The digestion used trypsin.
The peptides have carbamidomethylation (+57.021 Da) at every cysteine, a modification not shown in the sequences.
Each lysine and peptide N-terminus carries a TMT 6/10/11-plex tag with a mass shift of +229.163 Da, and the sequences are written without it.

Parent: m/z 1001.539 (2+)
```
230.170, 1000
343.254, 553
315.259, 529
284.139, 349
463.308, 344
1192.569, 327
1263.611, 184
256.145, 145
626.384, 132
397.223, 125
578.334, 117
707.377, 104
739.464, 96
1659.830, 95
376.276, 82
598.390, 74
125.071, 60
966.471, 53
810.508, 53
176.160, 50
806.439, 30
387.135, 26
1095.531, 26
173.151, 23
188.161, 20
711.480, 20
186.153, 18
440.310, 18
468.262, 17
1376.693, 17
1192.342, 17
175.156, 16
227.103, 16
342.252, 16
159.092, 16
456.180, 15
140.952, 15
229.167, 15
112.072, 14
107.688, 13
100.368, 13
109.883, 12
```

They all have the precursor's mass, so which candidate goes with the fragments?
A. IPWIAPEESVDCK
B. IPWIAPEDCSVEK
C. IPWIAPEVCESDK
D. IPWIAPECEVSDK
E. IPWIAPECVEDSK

Option E: IPWIAPECVEDSK. The b and y ions that match come to 12 for A, 12 for B, 14 for C, 14 for D and 16 for E.

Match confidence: 99%
Peak identities: 159.092 = immonium W | 227.103 = int. PE | 230.170 = tag ion | 256.145 = int. PW-CO | 284.139 = int. PW | 315.259 = a1 | 343.254 = b1 | 376.276 = y1 | 387.135 = int. PEC | 397.223 = int. PWI | 440.310 = b2 | 463.308 = y2 | 468.262 = int. PWIA | 578.334 = y3 | 598.390 = a3 | 626.384 = b3 | 707.377 = y4 | 711.480 = a4 | 739.464 = b4 | 806.439 = y5 | 810.508 = b5 | 966.471 = y6 | 1095.531 = y7 | 1192.569 = y8 | 1263.611 = y9 | 1376.693 = y10 | 1659.830 = y12